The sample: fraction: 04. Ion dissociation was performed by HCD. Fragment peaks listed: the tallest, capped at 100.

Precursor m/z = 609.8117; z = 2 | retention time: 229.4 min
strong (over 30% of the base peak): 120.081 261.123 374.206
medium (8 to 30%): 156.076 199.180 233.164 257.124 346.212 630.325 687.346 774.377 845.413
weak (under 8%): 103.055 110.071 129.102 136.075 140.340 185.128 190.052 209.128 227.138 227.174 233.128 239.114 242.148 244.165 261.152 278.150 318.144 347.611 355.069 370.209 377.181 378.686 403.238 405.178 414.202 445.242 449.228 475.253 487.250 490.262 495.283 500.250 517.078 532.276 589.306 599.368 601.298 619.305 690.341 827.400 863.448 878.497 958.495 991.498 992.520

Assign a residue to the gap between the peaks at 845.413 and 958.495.
The distance between the peaks is 113.082, which fits the residue mass of leucine or isoleucine (L/I), 113.084.

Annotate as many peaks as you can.
110.071	imm H
120.081	imm F
136.075	imm Y
156.076	y1
185.128	internal LA
233.128	a2
239.114	y2-18
257.124	y2
261.123	b2
318.144	internal GPY
346.212	a3
370.209	y3
374.206	b3
378.686	y7-18^2
405.178	internal SGPY
414.202	y8-18^2
445.242	b4
475.253	internal PYLT
532.276	b5
601.298	precursor-17^2
630.325	y5
687.346	y6
774.377	y7
827.400	y8-18
845.413	y8
958.495	y9

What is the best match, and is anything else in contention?
1) (ac)-AFLASGPYLTH (confidence 99%)

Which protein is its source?
NADH dehydrogenase [ubiquinone] 1 beta subcomplex subunit 9 (NDUFB9, Q9Y6M9), residues 2 to 12.

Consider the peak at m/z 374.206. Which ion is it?
m/z 374.206 is identified as b3, representing the first 3 residues (AFL), charge 1+.

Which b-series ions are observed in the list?
b2, b3, b4 and b5.